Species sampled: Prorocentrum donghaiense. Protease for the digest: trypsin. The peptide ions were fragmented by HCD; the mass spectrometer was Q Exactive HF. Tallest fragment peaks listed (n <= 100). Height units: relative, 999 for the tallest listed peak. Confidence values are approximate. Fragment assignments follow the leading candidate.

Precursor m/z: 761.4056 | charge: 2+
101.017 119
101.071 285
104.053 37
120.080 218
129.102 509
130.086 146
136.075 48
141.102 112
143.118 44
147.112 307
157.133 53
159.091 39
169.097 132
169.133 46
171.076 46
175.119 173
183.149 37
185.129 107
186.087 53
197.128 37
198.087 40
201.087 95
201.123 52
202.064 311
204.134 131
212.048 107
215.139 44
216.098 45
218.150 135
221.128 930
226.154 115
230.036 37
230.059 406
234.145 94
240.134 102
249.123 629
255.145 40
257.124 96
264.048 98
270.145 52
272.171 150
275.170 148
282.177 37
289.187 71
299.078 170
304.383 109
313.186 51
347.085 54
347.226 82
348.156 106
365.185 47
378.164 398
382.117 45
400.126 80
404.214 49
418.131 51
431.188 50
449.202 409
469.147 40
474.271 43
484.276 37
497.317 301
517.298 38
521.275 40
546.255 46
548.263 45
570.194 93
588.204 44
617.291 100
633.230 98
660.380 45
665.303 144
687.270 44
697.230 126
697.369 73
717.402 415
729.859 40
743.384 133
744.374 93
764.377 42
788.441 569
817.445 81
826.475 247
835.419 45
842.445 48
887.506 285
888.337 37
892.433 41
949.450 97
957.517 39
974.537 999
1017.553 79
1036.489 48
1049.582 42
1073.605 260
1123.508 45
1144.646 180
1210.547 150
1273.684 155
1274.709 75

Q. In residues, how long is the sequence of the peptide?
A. Residues: 14.

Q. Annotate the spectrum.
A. 175.12 y1; 272.17 y2; 497.32 y4; 660.38 y5; 717.40 y6; 788.44 y7; 887.51 y8; 974.54 y9; 1073.61 y10; 1144.65 y11; 1273.68 y12; 249.12 b2; 378.16 b3; 449.20 b4; 255.15 y2-NH3; 957.52 y9-NH3; 431.19 b4-H2O; 617.29 b6-H2O; 221.13 a2; 201.09 EA internal; 226.15 PK internal; 348.16 FEA internal; 120.08 immonium F; 136.08 immonium Y

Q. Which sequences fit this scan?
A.
1. TFEAVSVAGYPKPR (confidence 0.99)

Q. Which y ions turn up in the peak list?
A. y1, y2, y4, y5, y6, y7, y8, y9, y10, y11 and y12.

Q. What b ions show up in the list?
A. b2, b3 and b4.

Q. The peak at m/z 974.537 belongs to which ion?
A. m/z 974.537 is assigned as y9, that is, the last 9 residues (SVAGYPKPR), charge 1+.

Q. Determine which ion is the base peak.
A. mz=974.537; ion=y9; description=the last 9 residues (SVAGYPKPR), charge 1+